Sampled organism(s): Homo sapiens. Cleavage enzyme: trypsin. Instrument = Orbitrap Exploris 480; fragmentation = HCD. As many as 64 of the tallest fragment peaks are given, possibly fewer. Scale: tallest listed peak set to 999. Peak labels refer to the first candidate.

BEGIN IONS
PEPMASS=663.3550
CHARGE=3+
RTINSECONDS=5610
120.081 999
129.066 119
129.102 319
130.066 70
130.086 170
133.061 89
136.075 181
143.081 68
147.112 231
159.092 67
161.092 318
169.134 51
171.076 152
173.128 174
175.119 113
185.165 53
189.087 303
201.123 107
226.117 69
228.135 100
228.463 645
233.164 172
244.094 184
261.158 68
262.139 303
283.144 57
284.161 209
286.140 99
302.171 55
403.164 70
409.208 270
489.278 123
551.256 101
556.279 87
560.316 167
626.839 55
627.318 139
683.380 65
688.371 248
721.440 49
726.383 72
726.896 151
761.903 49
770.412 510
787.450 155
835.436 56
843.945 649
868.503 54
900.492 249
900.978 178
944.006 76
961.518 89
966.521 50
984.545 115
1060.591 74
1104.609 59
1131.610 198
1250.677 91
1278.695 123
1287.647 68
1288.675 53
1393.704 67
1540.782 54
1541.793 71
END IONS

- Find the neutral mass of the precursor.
  With 1.00728 as the proton mass, (m/z − 1.00728) × 3 = 1987.043 Da.

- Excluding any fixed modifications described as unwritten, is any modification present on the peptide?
  No modification to report.

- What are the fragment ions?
  y1 = 147.112, y2 = 262.139, y3 = 409.208, y4 = 556.279, y5 = 627.318, y6 = 726.383, y10^2+ = 626.839, y11^2+ = 683.380, y12^2+ = 726.896, y13^2+ = 770.412, y14^2+ = 843.945, y15^2+ = 900.492, y16^2+ = 944.006, b2 = 189.087, b3 = 302.171, y1-18 = 129.102, y1-17 = 130.086, y13-17^2+ = 761.903, y14-17^2+ = 835.436, b2-18 = 171.076, b3-18 = 284.161, a2 = 161.092, int SL-28 = 173.128, int SL = 201.123, int LF-28 = 233.164, int LF = 261.158, imm. F = 120.081

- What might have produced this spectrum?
  #1 TSLFSSILRQEVAFFDK [very strong, 99%]

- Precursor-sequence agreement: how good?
  Calculation gives m/z 663.3544, hence an error of +0.9 ppm.

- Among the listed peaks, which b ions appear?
  b2 and b3.

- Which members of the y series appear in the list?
  y1, y2, y3, y4, y5, y6, y10, y11, y12, y13, y14, y15 and y16.

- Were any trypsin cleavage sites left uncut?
  Missed cleavage count: 1; located after R9.